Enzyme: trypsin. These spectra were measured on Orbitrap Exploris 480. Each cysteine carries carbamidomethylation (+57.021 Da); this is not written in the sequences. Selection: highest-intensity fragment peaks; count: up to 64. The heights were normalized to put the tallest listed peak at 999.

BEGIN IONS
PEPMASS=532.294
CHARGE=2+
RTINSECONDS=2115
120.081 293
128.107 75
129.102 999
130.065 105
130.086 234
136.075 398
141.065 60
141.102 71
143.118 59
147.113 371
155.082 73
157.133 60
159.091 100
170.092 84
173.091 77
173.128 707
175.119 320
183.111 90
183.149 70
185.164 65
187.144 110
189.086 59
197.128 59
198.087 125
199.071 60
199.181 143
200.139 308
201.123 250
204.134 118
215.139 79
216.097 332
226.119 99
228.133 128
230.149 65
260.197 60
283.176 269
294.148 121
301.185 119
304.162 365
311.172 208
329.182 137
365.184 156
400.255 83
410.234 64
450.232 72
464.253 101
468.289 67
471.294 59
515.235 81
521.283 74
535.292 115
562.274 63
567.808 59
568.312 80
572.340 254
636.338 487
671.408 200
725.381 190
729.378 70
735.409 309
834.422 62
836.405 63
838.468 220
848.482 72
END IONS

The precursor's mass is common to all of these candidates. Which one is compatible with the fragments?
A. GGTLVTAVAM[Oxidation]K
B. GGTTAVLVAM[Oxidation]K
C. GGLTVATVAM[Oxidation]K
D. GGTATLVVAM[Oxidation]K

Choose A, GGTLVTAVAM[Oxidation]K.

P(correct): 99%
Peak identities:
129.102	y1-H2O
636.338	y6
147.113	y1
216.097	b3
735.409	y7
572.340	y6-CH4SO
130.086	y1-NH3
311.172	b4-H2O
671.408	y7-CH4SO
365.184	y3
329.182	b4
198.087	b3-H2O
294.148	y2
301.185	a4
535.292	y5
464.253	y4
400.255	y4-CH4SO
848.482	y8
230.149	y2-CH4SO
410.234	b5-H2O
471.294	y5-CH4SO